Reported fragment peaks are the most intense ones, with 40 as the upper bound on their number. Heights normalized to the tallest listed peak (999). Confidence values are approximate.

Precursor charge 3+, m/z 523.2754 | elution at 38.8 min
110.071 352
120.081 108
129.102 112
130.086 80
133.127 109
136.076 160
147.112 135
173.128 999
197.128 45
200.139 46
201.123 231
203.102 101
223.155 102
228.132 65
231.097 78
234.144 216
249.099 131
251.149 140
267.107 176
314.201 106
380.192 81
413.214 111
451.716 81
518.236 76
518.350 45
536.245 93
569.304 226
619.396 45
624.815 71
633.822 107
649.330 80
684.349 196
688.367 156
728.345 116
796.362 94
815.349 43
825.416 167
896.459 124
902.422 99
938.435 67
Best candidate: SLTEGALAHSGNPVSK [confident]
Molecular formula: C66H110N20O24
Monoisotopic mass: 1566.8002 Da
Intensity explained: 63%
From protein: LIM and calponin homology domains-containing protein 1 (LIMCH1, Q9UPQ0)
Species: Homo sapiens
Peak identities:
ion	m/z
imm. H	110.071
y1-H2O	129.102
y1-NH3	130.086
y1	147.112
a2	173.128
PV internal	197.128
b2	201.123
TE-CO internal	203.102
TE internal	231.097
y2	234.144
y8^2+	413.214
y12^2+	569.304
y13-H2O^2+	624.815
y13^2+	633.822
y14^2+	684.349
y7	688.367
y8	825.416
y9	896.459

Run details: Origin (species): Homo sapiens. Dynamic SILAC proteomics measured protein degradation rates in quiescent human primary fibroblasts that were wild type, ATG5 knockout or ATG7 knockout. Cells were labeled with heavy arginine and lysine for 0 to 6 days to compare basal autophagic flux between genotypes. Recorded for this sample: strain: HCA2-hTert; material: primary fibroblasts; genotype: wild type; treatment: heavy SILAC labeling (13C6 Arg, 13C6 Lys); time: 4 days of labeling; medium: SILAC MEM with 15% dialyzed FBS; setting: confluent quiescent culture; fraction: 4. Which fragmentation method? HCD.